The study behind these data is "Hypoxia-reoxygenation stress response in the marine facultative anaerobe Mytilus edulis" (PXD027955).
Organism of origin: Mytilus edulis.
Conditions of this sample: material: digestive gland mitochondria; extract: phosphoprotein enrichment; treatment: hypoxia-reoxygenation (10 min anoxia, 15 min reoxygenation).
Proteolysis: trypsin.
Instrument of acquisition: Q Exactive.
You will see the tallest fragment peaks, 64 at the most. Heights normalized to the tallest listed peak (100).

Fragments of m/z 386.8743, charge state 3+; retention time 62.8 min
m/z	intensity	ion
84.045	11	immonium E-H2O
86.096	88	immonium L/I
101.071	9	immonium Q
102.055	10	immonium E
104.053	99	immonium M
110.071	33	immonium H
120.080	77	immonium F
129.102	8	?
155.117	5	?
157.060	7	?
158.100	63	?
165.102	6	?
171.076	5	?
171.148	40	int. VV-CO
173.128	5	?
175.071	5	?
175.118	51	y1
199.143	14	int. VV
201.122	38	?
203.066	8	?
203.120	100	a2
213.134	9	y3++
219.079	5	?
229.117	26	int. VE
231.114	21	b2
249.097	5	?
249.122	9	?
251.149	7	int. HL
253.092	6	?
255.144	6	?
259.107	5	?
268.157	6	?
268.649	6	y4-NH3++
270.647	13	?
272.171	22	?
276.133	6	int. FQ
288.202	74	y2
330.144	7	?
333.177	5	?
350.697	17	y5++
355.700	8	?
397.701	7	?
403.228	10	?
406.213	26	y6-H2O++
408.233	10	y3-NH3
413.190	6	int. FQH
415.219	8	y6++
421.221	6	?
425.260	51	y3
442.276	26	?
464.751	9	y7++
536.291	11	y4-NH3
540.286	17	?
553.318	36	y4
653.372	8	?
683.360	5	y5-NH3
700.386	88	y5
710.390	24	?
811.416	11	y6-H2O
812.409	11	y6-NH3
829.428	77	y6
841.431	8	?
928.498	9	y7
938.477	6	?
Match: MVVEFQHLR, 99%
Chemical formula: C52H83N15O13S | Theoretical neutral mass: 1157.6015 Da | Error: -0.4 ppm | Bond coverage: 7 of 8 | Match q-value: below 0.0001 | Protein match: ATPeV0D (MEDL_29133, A0A8S3S0H0) | Order not fixed by the main ion series: M1-V2
Further peaks fit a co-eluting peptide: ISDMGLHDLR (3+), giving b2 201.122, y3 403.228, y4 540.286, y5 653.372, y6 710.390, y7 841.431